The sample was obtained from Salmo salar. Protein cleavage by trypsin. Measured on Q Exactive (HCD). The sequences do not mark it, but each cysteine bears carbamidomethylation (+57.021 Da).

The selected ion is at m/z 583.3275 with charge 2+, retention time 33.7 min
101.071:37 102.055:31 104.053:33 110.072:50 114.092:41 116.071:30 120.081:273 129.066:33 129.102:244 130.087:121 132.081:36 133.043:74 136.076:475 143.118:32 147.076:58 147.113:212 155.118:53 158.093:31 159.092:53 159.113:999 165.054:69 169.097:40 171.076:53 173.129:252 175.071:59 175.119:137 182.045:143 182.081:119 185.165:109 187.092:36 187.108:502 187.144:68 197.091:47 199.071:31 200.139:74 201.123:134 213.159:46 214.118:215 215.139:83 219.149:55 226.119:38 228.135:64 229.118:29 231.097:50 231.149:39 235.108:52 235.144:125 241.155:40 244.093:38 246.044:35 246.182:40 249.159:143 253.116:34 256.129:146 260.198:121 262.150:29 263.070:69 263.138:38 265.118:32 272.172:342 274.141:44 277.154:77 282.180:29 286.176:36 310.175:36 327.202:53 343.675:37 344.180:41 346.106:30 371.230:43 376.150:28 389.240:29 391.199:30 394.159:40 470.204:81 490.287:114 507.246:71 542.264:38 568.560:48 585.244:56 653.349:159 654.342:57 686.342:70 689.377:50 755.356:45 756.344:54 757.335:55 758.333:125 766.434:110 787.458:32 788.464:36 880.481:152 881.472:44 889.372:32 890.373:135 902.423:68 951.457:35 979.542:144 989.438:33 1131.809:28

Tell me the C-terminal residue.
Residue: lysine (K).

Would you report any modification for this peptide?
No modifications to list.

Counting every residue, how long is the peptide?
Number of residues: 10.

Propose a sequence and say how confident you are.
SVVNIYTELK
Chance of being right: 0.99

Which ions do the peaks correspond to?
102.055 = immonium E, 129.102 = y1-H2O, 130.087 = y1-NH3, 136.076 = immonium Y, 147.113 = y1, 159.113 = a2, 169.097 = b2-H2O, 187.108 = b2, 260.198 = y2, 286.176 = b3, 327.202 = int(VNI), 344.180 = int(TEL), 371.230 = y3-H2O, 376.150 = int(YTE-H2O), 389.240 = y3, 391.199 = int(NIY), 394.159 = int(YTE), 490.287 = y4, 507.246 = int(IYTE), 653.349 = y5, 766.434 = y6, 880.481 = y7, 979.542 = y8